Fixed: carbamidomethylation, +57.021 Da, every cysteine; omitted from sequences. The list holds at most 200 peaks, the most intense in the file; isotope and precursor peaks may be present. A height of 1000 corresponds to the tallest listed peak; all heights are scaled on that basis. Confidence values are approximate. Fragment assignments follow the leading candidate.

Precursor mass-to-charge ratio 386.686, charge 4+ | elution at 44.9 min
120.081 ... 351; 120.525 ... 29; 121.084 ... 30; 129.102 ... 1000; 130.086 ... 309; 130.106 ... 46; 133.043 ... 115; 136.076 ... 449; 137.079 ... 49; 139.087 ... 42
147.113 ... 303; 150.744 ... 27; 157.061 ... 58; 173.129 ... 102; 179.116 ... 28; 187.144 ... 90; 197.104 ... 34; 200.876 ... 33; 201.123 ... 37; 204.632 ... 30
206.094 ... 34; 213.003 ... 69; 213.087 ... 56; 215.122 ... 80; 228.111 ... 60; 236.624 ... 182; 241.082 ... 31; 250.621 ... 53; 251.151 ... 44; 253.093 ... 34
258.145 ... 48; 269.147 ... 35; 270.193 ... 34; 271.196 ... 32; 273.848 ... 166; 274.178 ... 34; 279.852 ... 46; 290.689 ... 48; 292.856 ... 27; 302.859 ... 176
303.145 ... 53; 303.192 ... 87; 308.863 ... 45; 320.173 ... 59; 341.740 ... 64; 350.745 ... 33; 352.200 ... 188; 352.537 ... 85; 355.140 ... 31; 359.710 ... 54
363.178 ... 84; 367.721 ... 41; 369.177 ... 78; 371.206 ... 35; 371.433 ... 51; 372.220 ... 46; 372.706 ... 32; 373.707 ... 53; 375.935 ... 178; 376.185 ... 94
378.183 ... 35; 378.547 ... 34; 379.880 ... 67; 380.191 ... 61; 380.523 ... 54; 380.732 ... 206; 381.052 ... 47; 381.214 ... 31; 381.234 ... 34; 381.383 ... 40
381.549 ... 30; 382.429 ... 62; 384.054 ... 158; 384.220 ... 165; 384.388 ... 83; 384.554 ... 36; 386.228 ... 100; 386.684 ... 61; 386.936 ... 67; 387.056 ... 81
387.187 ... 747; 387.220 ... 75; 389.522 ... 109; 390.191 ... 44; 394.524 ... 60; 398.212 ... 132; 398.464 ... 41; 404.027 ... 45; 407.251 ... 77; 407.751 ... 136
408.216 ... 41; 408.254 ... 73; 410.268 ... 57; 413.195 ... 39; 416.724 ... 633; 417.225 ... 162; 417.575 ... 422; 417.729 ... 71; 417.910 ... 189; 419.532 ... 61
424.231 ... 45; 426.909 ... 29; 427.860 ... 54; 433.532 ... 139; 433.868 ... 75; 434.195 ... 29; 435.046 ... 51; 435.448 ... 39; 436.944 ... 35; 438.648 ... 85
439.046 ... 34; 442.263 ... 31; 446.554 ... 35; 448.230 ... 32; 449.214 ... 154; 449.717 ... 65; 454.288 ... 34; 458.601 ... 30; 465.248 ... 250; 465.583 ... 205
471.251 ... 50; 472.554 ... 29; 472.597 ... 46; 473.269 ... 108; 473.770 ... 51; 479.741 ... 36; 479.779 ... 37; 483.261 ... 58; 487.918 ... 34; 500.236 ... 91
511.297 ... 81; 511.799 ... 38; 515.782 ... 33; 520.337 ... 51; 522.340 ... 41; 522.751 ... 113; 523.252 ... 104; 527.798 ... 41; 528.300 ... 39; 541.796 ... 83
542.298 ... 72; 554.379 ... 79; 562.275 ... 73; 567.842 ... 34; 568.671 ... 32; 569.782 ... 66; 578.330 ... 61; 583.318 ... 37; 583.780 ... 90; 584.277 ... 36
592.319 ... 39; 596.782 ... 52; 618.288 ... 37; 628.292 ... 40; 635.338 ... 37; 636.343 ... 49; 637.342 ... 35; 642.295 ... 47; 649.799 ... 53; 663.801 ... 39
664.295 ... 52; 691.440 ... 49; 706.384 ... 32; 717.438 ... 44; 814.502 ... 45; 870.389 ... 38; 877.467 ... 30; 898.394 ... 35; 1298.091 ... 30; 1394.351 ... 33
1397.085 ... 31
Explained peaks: 147.113 -> y1 | 378.183 -> y3 | 449.214 -> y7(2+) | 522.751 -> y8(2+) | 394.524 -> y9(3+) | 446.554 -> y10(3+) | 363.178 -> b2 | 500.236 -> b3 | 250.621 -> b3(2+) | 583.780 -> b8(2+) | 389.522 -> b8(3+) | 663.801 -> b9(2+) | 129.102 -> y1-18 | 130.086 -> y1-17 | 201.123 -> y2-17 | 382.429 -> p-17(4+) | 386.684 -> p(4+) | 120.081 -> F immonium | 133.043 -> C(cam) immonium | 136.076 -> Y immonium | 121.084 -> F immonium+i | 130.106 -> y1-18+i | 137.079 -> Y immonium+i | 386.936 -> p(4+)+i | 449.717 -> y7(2+)+i | 523.252 -> y8(2+)+i | 584.277 -> b8(2+)+i
Peptide call: [+43.0058]-YRHFSRFECAK (0.45)

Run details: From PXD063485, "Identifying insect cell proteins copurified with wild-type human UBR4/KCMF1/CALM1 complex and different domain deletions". Taxonomy: Trichoplusia ni. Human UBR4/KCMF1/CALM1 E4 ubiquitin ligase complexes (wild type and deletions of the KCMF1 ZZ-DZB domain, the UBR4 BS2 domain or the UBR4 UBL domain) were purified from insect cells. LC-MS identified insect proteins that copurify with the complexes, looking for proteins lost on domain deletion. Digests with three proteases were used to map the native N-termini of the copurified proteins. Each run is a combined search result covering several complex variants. Proteins were proteolysed with trypsin. Fragmentation: HCD; instrument: Orbitrap Exploris 480.